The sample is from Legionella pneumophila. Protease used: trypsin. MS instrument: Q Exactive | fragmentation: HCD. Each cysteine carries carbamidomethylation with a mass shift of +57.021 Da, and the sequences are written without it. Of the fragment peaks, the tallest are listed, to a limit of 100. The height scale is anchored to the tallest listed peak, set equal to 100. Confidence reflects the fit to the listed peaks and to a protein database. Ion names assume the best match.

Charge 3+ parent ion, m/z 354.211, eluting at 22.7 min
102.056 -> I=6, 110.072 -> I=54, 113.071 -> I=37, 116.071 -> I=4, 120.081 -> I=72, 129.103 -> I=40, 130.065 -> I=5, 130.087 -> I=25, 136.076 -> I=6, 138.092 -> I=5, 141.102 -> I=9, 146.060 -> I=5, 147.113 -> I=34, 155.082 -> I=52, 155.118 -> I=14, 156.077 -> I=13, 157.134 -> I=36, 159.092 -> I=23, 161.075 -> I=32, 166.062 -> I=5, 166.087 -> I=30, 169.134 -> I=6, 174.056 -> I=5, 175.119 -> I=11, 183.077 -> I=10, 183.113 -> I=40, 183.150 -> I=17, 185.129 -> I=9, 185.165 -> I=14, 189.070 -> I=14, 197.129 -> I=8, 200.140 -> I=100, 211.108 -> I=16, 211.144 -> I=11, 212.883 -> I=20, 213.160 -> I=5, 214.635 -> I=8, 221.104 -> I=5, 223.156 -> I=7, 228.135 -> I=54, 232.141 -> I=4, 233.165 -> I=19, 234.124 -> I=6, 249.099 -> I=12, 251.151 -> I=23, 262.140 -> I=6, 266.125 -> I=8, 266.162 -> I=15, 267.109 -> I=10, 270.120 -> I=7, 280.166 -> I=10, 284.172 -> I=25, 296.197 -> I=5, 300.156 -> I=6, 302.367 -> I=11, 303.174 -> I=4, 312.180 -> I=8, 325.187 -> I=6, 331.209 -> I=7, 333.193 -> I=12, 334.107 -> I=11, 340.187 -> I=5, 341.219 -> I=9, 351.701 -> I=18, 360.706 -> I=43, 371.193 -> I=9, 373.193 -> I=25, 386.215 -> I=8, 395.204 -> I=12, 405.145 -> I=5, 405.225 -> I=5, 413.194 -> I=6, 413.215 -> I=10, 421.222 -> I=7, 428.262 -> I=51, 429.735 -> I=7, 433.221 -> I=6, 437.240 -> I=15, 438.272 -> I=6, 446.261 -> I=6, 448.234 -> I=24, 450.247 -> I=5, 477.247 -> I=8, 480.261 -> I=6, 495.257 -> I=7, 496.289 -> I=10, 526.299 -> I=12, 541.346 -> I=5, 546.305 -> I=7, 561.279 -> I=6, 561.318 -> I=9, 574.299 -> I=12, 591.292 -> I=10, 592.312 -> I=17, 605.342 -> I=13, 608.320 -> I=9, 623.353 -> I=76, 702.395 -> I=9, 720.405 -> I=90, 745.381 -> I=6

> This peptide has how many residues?
9 amino acid residues.

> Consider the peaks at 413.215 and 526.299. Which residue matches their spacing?
The distance between the peaks is 113.084, which fits the residue mass of leucine or isoleucine (L/I), 113.084.

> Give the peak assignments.
147.11: y1, 284.17: y2, 413.22: y3, 526.30: y4, 623.35: y5, 312.18: y5++, 720.41: y6, 360.71: y6++, 228.14: b2, 341.22: b3, 438.27: b4, 129.10: y1-H2O, 130.09: y1-NH3, 266.16: y2-H2O, 395.20: y3-H2O, 605.34: y5-H2O, 303.17: y5-H2O++, 702.40: y6-H2O, 351.70: y6-H2O++, 211.11: b2-NH3, 200.14: a2, 325.19: internal NLP, 340.19: internal PLE, 437.24: internal PPLE, 477.25: internal PLEH, 574.30: internal PPLEH, 102.06: imm E, 110.07: imm H

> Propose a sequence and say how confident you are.
INLPPLEHK, probability 99%
Apparently also in the isolation window: AIDAM(ox)IPVGR (3+, m/z 353.53): 175.12: y1, 185.13: b2, 232.14: y2, 300.16: b3, 331.21: y3, 371.19: b4, 428.26: y4, 541.35: y5